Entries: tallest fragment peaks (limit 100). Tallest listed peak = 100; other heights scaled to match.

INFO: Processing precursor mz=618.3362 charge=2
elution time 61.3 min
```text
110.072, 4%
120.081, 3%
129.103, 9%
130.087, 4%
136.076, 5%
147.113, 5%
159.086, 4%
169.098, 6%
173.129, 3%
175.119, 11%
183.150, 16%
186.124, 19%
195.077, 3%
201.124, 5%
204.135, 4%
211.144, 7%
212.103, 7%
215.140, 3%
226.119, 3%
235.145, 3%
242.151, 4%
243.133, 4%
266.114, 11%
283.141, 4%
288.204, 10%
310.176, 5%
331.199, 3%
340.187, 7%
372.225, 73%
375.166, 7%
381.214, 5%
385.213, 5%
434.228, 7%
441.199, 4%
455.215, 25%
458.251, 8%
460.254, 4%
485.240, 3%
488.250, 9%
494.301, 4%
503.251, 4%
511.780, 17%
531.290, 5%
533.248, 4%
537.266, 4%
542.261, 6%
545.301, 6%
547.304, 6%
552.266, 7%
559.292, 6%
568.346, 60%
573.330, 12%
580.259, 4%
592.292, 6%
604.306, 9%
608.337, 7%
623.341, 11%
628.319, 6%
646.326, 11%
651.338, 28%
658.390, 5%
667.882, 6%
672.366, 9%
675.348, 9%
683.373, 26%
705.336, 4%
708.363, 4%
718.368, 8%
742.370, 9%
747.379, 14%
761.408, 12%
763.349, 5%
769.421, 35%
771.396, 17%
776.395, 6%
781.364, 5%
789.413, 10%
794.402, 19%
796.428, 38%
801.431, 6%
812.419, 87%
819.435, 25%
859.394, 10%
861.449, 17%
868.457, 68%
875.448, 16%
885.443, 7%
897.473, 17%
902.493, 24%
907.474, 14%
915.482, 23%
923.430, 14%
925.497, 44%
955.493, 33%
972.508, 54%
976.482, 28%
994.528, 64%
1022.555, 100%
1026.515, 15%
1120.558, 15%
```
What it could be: {"NVPIEDPVPAGK": "99%"}
Monoisotopic mass: 1234.6558 Da
Intensity explained: 37%
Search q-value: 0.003
Observed mass: 1234.658 Da
Residues whose order the peaks leave open: N1-V2, P7-V8, P9-A10
Fragment assignments: 147.113 [y1], 204.135 [y2], 372.225 [y4], 568.346 [y6], 683.373 [y7], 812.419 [y8], 925.497 [y9], 1022.555 [y10], 511.780 [y10 2+], 129.103 [y1-H2O], 130.087 [y1-NH3], 794.402 [y8-H2O], 186.124 [a2], 226.119 [internal PAG], 340.187 [internal PIE], 441.199 [internal EDPV], 455.215 [internal PIED], 552.266 [internal PIEDP], 651.338 [internal PIEDPV]

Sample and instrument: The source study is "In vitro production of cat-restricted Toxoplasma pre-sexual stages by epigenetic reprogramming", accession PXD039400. Species listed for the study: Homo sapiens and Toxoplasma gondii RH. Recorded for this sample: strain: RH AP2XII-1 mAID / AP2XI-2 mAID; material: infected human foreskin fibroblast cells; genotype: AP2XII-1 and AP2XI-2 conditional double knockdown (auxin-inducible degron); treatment: indole-3-acetic acid (AP2 depletion); time: 48 h; medium: DMEM with 10% fetal bovine serum. enzyme=trypsin. The mass spectrometer was Q Exactive HF.